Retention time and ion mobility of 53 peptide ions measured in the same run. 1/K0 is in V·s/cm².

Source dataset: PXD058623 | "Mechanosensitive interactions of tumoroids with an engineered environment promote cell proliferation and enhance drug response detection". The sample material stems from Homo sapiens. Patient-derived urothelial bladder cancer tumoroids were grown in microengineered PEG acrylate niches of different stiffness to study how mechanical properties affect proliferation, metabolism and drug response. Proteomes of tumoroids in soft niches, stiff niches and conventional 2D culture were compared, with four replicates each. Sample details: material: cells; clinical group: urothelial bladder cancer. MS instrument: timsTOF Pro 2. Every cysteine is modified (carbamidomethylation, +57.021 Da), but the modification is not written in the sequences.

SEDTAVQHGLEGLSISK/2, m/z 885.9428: 22.4 min, 1/K0 1.077
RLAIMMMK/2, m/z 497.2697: 21.7 min, 1/K0 0.825
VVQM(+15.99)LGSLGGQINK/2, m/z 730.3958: 20.1 min, 1/K0 0.978
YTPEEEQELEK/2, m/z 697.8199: 10.3 min, 1/K0 0.941
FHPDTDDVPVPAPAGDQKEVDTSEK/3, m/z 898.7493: 17.8 min, 1/K0 0.978
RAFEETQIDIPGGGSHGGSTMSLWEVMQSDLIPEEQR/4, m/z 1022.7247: 39.3 min, 1/K0 1.137
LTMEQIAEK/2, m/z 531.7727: 18.3 min, 1/K0 0.835
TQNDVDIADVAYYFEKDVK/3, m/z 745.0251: 37.9 min, 1/K0 0.984
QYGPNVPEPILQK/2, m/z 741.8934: 23.7 min, 1/K0 0.980
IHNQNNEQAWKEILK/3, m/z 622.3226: 20.1 min, 1/K0 0.861
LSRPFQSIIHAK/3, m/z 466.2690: 16.9 min, 1/K0 0.777
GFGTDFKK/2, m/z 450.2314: 9.0 min, 1/K0 0.782
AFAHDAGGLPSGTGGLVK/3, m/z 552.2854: 19.3 min, 1/K0 0.853
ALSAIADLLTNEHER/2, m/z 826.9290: 32.5 min, 1/K0 1.088
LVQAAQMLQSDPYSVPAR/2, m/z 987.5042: 28.5 min, 1/K0 1.127
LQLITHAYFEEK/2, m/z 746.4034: 24.8 min, 1/K0 1.017
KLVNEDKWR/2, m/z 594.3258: 7.6 min, 1/K0 0.855
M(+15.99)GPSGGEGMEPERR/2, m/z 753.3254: 5.3 min, 1/K0 0.933
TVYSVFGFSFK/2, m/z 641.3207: 38.6 min, 1/K0 0.931
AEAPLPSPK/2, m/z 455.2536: 9.7 min, 1/K0 0.761
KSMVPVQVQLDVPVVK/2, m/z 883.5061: 30.7 min, 1/K0 1.081
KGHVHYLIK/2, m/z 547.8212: 7.1 min, 1/K0 0.848
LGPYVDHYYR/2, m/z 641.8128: 15.6 min, 1/K0 0.937
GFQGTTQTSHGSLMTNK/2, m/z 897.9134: 9.1 min, 1/K0 1.150
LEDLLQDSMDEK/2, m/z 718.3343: 26.2 min, 1/K0 0.973
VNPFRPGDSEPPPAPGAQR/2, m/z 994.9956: 15.4 min, 1/K0 1.111
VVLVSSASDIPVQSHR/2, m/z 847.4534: 20.1 min, 1/K0 1.107
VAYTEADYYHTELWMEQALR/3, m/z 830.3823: 36.1 min, 1/K0 1.009
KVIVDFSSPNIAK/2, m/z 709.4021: 21.7 min, 1/K0 0.974
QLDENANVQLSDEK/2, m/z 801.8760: 13.2 min, 1/K0 0.997
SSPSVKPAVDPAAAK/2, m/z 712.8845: 8.1 min, 1/K0 0.951
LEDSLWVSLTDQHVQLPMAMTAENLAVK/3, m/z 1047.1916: 41.6 min, 1/K0 1.059
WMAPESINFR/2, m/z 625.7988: 29.7 min, 1/K0 0.889
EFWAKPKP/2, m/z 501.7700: 13.3 min, 1/K0 0.794
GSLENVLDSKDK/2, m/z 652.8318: 16.2 min, 1/K0 0.941
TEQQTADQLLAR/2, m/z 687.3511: 17.4 min, 1/K0 0.950
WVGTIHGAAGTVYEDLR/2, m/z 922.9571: 25.6 min, 1/K0 1.086
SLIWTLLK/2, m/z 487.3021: 38.3 min, 1/K0 0.797
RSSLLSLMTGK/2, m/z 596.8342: 27.7 min, 1/K0 0.884
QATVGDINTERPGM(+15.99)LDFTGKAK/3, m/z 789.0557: 19.3 min, 1/K0 1.011
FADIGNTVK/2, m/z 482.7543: 14.9 min, 1/K0 0.783
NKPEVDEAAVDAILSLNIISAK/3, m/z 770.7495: 41.6 min, 1/K0 1.017
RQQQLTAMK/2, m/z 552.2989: 5.4 min, 1/K0 0.842
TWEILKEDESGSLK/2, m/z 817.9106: 24.4 min, 1/K0 1.056
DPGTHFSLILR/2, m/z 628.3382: 28.3 min, 1/K0 0.922
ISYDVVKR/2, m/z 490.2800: 9.8 min, 1/K0 0.814
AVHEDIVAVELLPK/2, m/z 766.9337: 30.5 min, 1/K0 1.076
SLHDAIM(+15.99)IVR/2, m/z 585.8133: 18.7 min, 1/K0 0.866
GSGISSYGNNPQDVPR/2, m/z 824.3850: 12.9 min, 1/K0 1.022
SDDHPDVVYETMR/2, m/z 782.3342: 16.0 min, 1/K0 0.980
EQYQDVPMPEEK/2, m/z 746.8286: 16.7 min, 1/K0 0.941
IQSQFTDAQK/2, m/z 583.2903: 8.4 min, 1/K0 0.867
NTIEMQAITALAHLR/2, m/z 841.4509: 37.7 min, 1/K0 1.117